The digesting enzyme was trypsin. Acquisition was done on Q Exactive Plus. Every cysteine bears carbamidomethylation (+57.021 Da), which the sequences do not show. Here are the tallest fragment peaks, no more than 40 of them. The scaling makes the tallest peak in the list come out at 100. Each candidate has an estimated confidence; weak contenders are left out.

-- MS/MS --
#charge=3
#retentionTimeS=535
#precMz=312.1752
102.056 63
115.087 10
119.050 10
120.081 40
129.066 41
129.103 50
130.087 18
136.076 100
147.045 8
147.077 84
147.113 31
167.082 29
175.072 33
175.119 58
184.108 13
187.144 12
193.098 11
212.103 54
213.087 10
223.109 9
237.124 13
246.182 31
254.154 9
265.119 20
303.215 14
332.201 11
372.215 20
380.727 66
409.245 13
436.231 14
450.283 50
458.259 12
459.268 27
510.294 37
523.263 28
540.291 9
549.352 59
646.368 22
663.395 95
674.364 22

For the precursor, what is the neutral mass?
933.504 Da, the result of (m/z minus 1.00728) times 3.

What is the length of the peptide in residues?
8 residues long.

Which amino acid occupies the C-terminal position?
Arginine, i.e. R.

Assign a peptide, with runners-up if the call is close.
SSPNVFKR
Certainty: 0.99
Alternatives: n/a

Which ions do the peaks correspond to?
imm. F (120.081), a2 (147.077), b2 (175.072), y1 (175.119), int PN-CO (184.108), int PN (212.103), y6 3+ (254.154), y2 (303.215), y5 2+ (332.201), y6-NH3 2+ (372.215), y6 2+ (380.727), y3 (450.283), y4 (549.352), y5-NH3 (646.368), y5 (663.395)